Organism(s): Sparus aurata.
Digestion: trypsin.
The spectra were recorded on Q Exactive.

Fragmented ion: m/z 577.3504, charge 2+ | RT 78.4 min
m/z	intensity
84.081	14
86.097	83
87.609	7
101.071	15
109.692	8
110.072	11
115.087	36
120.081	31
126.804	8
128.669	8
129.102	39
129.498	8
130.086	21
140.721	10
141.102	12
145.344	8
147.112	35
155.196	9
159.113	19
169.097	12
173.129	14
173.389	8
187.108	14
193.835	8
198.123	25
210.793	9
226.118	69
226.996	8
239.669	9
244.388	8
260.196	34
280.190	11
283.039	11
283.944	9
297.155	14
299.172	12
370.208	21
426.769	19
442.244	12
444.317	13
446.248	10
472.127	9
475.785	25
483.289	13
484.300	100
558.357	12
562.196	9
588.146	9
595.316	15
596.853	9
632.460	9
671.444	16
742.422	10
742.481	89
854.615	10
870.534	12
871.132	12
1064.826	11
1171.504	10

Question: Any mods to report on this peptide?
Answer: The answer is no.

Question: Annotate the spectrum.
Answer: y9²⁺ at 484.300, y7 at 742.481, imm. L/I at 86.097, internal-PQ at 226.118, y1-H2O at 129.102, y1 at 147.112, y2 at 260.196, internal-PQ-CO at 198.123, y9-NH3²⁺ at 475.785, y1-NH3 at 130.086, internal-ALNA at 370.208, a2 at 159.113, y6 at 671.444, internal-PQALNA at 595.316, imm. Q at 101.071, imm. K-NH3 at 84.081, internal-PQA at 297.155, b2 at 187.108, y4 at 444.317, y8 at 870.534, internal-ALN at 299.172, b2-H2O at 169.097, y5 at 558.357

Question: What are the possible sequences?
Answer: VSPQALNAIIK
Assignment confidence: secure
Next best: none in contention

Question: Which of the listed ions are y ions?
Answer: y1, y2, y4, y5, y6, y7, y8 and y9.